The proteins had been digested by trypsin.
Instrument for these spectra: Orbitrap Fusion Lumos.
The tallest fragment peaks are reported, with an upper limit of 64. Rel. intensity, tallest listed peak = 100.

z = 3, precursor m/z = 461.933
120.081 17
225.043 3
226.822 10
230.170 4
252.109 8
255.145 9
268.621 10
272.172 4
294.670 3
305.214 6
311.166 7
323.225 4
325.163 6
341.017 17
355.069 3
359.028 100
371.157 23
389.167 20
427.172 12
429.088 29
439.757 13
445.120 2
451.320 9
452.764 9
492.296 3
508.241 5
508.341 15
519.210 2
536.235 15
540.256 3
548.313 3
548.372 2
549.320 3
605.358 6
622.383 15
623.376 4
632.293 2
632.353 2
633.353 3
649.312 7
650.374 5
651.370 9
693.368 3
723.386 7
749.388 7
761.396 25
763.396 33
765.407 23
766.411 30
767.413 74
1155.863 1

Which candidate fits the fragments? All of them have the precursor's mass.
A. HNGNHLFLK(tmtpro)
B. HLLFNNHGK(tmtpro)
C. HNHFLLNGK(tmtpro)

C fits best.

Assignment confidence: 0.99
Identified fragments: 451.32 (y1 +K(tmtpro)), 508.34 (y2 +G), 622.38 (y3 +N), 252.11 (b2 +HN), 389.17 (b3 +H), 536.24 (b4 +F), 268.62 (b4^2), 325.16 (b5^2 +L), 605.36 (y3-NH3), 371.16 (b3-H2O), 519.21 (b4-NH3), 632.29 (b5-NH3), 508.24 (a4), 120.08 (immonium F), 305.21 (tag ion)